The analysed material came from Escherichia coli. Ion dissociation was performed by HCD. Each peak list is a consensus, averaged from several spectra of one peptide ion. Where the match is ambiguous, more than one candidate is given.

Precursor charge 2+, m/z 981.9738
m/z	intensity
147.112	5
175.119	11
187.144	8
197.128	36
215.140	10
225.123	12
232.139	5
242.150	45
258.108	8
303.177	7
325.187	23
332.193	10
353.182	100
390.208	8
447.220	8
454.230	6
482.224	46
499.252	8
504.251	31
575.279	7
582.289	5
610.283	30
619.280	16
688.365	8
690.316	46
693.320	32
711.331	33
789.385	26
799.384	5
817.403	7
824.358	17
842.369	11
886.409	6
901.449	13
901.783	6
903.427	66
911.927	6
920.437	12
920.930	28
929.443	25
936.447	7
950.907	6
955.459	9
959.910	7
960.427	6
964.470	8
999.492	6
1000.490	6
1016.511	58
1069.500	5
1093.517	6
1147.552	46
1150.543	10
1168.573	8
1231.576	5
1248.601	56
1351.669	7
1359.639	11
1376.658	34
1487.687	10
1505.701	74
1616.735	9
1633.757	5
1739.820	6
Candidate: TLAEGQNVE[+57.0215]FEIQDGQK [0.55]; or TLAE[+57.0215]GQNVEFEIQDGQK [0.30]
These differ only in where the modification sits.
Protein match: Cold shock-like protein CspC (cspC, P0A9Y6); Protein positions: 43-59; Protein's organism: Escherichia coli
Fragment annotation (top candidate):
y1 147.112
y3 332.193
y4 447.220
y5 575.279
y6 688.365
y7 817.403
y8 964.470
y9 1150.543
b2 215.140
b9 999.492
y7-H2O 799.384
b2-H2O 197.128
b5-H2O 454.230
b6-H2O 582.289
a2 187.144
b9 isotope 1000.490